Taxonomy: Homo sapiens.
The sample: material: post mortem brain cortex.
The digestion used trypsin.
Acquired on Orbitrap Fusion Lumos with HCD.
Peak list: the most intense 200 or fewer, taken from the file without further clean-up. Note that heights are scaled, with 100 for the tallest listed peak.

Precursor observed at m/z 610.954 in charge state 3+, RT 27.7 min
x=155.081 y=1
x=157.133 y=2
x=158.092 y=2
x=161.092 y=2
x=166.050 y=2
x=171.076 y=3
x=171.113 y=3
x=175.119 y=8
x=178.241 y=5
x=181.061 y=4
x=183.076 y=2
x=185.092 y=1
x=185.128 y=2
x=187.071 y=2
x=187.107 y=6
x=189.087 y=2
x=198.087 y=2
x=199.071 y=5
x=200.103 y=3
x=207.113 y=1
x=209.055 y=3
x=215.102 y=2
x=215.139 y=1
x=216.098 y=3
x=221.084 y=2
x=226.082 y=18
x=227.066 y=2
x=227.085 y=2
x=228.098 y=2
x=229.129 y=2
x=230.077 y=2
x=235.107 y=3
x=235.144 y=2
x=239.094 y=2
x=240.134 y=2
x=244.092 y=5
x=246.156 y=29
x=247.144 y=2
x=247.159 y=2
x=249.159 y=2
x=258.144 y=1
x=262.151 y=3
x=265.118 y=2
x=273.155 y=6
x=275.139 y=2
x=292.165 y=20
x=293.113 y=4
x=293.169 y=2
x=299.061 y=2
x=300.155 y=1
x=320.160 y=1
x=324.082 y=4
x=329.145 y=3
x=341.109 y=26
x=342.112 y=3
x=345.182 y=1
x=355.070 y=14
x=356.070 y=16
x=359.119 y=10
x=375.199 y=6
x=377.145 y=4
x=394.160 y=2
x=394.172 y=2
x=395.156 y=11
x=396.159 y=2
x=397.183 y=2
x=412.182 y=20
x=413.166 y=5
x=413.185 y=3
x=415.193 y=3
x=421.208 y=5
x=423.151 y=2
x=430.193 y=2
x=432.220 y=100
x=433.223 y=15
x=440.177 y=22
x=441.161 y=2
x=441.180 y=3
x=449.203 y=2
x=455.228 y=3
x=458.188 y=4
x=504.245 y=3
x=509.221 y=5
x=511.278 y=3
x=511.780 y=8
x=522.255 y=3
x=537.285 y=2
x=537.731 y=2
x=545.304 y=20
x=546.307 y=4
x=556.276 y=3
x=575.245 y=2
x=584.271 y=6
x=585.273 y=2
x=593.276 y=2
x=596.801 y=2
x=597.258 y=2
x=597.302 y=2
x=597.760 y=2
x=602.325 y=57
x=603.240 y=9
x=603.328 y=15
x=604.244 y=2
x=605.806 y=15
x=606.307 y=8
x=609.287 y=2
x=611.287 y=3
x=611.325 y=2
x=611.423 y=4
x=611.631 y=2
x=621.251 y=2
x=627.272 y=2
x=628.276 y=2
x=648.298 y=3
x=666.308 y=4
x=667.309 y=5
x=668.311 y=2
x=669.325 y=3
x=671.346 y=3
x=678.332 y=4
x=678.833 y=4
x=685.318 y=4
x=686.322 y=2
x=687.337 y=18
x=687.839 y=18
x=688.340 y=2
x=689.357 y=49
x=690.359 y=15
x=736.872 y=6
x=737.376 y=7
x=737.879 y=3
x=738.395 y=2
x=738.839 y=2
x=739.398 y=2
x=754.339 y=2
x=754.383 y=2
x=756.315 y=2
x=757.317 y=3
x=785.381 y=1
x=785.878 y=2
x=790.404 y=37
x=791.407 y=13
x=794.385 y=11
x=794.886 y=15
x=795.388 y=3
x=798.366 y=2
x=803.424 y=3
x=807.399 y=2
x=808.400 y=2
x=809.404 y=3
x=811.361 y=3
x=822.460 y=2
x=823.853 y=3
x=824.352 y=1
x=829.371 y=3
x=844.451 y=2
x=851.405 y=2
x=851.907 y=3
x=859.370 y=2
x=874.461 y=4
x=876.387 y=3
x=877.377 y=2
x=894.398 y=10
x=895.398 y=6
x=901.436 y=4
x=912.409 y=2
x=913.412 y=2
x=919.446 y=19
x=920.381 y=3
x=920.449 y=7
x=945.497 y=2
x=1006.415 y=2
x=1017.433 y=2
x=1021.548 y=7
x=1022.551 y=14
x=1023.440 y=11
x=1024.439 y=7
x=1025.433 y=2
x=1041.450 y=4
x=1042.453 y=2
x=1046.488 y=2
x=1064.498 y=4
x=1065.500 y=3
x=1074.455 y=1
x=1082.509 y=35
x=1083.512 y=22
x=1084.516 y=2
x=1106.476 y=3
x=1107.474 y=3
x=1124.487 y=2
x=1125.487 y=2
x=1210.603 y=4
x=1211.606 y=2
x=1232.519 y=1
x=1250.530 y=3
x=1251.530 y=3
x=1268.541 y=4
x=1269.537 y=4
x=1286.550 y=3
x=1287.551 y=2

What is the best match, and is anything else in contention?
ENDVYKYETSGIGEAR - firm

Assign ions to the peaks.
m/z 158.092: y1-NH3
m/z 161.092: int TS-CO
m/z 171.076: int TS-H2O
m/z 171.113: int GI
m/z 175.119: y1
m/z 187.071: int GE
m/z 187.107: int DV-CO
m/z 189.087: int TS
m/z 215.102: int DV
m/z 216.098: a2
m/z 226.082: b2-H2O
m/z 227.066: b2-NH3
m/z 227.085: b2-H2O 13C
m/z 229.129: y2-NH3
m/z 230.077: int ND
m/z 240.134: int SGI-H2O
m/z 244.092: b2
m/z 246.156: y2
m/z 247.159: y2 13C
m/z 258.144: int SGI
m/z 265.118: int YE-CO
m/z 273.155: y5²⁺
m/z 292.165: int YK
m/z 293.113: int YE
m/z 293.169: int YK 13C
m/z 300.155: int IGE
m/z 329.145: int NDV
m/z 341.109: b3-H2O
m/z 342.112: b3-H2O 13C
m/z 345.182: y7²⁺
m/z 359.119: b3
m/z 375.199: y3
m/z 394.160: int YET
m/z 415.193: y4-NH3
m/z 421.208: int KYE
m/z 430.193: a4
m/z 432.220: y4
m/z 433.223: y4 13C
m/z 440.177: b4-H2O
m/z 441.161: b4-NH3
m/z 441.180: b4-H2O 13C
m/z 455.228: int YKY
m/z 458.188: b4
m/z 522.255: int KYET
m/z 545.304: y5
m/z 546.307: y5 13C
m/z 584.271: int YKYE
m/z 585.273: int YKYE 13C
m/z 596.801: y11-H2O²⁺
m/z 597.302: y11-H2O²⁺ 13C
m/z 602.325: y6
m/z 603.240: b5-H2O
m/z 603.328: y6 13C
m/z 604.244: b5-H2O 13C
m/z 605.806: y11²⁺
m/z 606.307: y11²⁺ 13C
m/z 621.251: b5
m/z 671.346: y7-H2O
m/z 678.332: y12-H2O²⁺
m/z 678.833: y12-H2O²⁺ 13C
m/z 687.337: y12²⁺
m/z 687.839: y12²⁺ 13C
m/z 688.340: y12²⁺ 13C2
m/z 689.357: y7
m/z 690.359: y7 13C
m/z 736.872: y13²⁺
m/z 737.376: y13²⁺ 13C
m/z 737.879: y13²⁺ 13C2
m/z 785.381: y14-H2O²⁺
m/z 785.878: y14-NH3²⁺
m/z 790.404: y8
m/z 791.407: y8 13C
m/z 794.385: y14²⁺
m/z 794.886: y14²⁺ 13C
m/z 795.388: y14²⁺ 13C2
m/z 851.405: y15²⁺
m/z 851.907: y15²⁺ 13C
m/z 894.398: b7-H2O
m/z 895.398: b7-H2O 13C
m/z 901.436: y9-H2O
m/z 912.409: b7
m/z 913.412: b7 13C
m/z 919.446: y9
m/z 920.449: y9 13C
m/z 1023.440: b8-H2O
m/z 1024.439: b8-H2O 13C
m/z 1041.450: b8
m/z 1042.453: b8 13C
m/z 1064.498: y10-H2O
m/z 1065.500: y10-H2O 13C
m/z 1082.509: y10
m/z 1083.512: y10 13C
m/z 1084.516: y10 13C2
m/z 1124.487: b9-H2O
m/z 1125.487: b9-H2O 13C
m/z 1210.603: y11
m/z 1211.606: y11 13C
m/z 1268.541: b11-H2O
m/z 1269.537: b11-H2O 13C
m/z 1286.550: b11
m/z 1287.551: b11 13C

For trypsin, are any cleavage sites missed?
1; cleavage was missed after K6.